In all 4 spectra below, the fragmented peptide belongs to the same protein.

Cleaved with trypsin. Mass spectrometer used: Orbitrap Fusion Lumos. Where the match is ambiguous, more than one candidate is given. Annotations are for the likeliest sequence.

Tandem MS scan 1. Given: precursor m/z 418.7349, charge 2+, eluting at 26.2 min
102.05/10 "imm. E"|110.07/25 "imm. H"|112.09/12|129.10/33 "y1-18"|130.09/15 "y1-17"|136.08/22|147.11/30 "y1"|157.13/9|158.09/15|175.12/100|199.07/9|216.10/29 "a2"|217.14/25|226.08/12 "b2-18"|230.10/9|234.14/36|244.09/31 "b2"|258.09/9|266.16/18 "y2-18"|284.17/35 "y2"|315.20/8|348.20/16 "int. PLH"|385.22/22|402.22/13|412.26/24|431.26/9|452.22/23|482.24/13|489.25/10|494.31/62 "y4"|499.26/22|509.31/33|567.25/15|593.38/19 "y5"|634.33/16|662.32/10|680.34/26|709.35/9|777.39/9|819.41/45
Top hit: NEVPLHK
Certainty: confident

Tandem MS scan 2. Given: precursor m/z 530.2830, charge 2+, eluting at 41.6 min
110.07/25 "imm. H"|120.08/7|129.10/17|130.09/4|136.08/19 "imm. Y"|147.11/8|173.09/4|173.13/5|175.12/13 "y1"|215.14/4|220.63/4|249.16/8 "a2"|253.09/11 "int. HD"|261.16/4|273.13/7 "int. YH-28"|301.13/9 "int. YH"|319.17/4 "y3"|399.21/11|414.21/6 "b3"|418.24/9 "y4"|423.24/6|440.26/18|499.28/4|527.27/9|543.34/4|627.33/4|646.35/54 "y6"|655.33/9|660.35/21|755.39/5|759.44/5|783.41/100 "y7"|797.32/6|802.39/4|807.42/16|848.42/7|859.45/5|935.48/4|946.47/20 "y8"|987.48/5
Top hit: LYHDIVSGR
Certainty: confident

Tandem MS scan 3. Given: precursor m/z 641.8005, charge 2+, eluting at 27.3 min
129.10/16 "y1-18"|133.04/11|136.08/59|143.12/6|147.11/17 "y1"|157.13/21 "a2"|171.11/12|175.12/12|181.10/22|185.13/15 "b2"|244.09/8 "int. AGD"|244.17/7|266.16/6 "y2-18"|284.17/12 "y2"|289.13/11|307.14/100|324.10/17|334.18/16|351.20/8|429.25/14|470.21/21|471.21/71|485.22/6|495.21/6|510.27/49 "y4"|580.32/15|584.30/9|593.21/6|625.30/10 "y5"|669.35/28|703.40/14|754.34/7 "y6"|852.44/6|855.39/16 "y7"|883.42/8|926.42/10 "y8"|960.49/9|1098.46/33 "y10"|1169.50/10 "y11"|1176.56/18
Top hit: LAGDATEDPEHK
Certainty: confident

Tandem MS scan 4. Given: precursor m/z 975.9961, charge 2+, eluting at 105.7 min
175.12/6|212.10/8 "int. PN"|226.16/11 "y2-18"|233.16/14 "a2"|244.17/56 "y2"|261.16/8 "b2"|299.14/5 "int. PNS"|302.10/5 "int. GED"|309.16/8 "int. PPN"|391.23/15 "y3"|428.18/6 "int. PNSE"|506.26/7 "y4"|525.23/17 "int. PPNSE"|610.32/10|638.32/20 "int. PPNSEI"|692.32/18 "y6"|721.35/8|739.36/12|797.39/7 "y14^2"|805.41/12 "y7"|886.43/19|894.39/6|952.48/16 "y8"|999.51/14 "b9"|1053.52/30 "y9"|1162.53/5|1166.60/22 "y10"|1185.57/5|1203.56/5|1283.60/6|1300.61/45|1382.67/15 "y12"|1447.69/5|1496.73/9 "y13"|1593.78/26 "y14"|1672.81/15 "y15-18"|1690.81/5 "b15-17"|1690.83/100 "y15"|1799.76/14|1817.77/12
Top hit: LFPPNSEITFLGEDFPK
Certainty: confident

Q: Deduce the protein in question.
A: Sulfhydryl oxidase (g.20851, A0A1B6FCT0, Cuerna arida).

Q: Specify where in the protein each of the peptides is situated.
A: LYHDIVSGR (34-42), LFPPNSEITFLGEDFPK (134-150), NEVPLHK (346-352), LAGDATEDPEHK (517-528).

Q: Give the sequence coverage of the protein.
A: 7% (45 of 665 residues).